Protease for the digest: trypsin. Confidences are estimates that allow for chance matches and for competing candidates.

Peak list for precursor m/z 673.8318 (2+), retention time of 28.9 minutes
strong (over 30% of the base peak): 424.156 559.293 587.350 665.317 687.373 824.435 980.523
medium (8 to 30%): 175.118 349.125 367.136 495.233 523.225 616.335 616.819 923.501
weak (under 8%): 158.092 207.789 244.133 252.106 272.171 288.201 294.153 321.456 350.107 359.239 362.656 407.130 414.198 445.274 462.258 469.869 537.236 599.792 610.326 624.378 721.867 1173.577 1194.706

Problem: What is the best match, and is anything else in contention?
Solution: DNHGVHAQEALR
Chance of being right: 0.99

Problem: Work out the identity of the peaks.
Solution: 158.09 (y1-17), 175.12 (y1), 252.11 (internal NH), 288.20 (y2), 294.15 (internal HGV), 349.13 (b3-18), 350.11 (b3-17), 359.24 (y3), 367.14 (b3), 407.13 (b4-17), 424.16 (b4), 462.26 (y8^2), 523.23 (b5), 559.29 (y10^2), 616.34 (y5), 665.32 (precursor-17^2), 687.37 (y6), 824.44 (y7), 923.50 (y8), 980.52 (y9)

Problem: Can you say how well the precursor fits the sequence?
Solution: A theoretical m/z of 673.8316 puts the error at +0.3 ppm.